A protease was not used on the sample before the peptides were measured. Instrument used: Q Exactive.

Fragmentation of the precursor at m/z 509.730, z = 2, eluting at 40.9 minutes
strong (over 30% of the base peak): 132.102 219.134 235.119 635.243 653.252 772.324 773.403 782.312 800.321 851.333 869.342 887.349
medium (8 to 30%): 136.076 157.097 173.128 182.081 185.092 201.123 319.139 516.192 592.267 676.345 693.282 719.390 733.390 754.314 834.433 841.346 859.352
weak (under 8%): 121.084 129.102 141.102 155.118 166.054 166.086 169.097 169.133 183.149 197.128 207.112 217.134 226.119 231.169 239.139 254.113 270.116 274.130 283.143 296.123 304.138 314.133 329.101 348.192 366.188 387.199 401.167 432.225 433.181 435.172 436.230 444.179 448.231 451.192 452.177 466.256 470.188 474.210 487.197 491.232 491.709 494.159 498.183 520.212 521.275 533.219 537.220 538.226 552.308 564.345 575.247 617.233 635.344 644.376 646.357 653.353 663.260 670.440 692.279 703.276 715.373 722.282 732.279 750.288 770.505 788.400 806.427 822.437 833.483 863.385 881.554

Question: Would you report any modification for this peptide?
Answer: None to report.

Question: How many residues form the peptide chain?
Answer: 9 residues long.

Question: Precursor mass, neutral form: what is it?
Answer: With 1.00728 as the proton mass, (m/z − 1.00728) × 2 = 1017.445 Da.

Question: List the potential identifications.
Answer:
  HPSESDFSL | 99%

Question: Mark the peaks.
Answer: 132.102 is y1; 157.097 is int(PS-CO); 185.092 is int(PS); 201.123 is y2-H2O; 219.134 is y2; 235.119 is b2; 296.123 is int(PSE-H2O); 304.138 is b3-H2O; 314.133 is int(PSE); 348.192 is y3-H2O; 401.167 is int(PSES); 433.181 is b4-H2O; 435.172 is b8-H2O^2; 444.179 is b8^2; 451.192 is b4; 516.192 is int(PSESD); 520.212 is b5-H2O; 538.226 is b5; 635.243 is b6-H2O; 653.252 is b6; 663.260 is int(PSESDF); 772.324 is a7; 782.312 is b7-H2O; 800.321 is b7; 859.352 is a8; 863.385 is y8-H2O; 869.342 is b8-H2O; 887.349 is b8

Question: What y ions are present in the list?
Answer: y1 and y2.

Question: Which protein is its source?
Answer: DNA damage-induced apoptosis suppressor protein (DDIAS, Q8IXT1), residues 712 to 720.

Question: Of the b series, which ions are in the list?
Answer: b2, b4, b5, b6, b7 and b8.